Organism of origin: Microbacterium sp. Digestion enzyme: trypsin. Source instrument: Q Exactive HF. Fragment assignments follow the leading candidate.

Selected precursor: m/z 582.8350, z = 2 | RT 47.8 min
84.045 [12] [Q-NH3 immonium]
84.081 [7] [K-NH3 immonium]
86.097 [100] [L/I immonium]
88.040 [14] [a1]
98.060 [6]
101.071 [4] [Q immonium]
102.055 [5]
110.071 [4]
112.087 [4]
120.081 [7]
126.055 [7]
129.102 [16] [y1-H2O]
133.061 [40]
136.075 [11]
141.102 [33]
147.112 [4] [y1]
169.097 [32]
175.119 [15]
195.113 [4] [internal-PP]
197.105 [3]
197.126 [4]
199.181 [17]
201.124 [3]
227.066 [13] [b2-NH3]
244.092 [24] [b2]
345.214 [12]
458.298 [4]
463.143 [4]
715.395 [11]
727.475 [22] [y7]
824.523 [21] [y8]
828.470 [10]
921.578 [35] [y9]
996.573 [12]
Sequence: DQPPPVLIGTK - 0.90
Modified residues: none; Elemental formula: C53H89N13O16; Calculated mass: 1163.6550 Da; Precursor mass error: +0.4 ppm; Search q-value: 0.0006; Observed mass: 1163.655 Da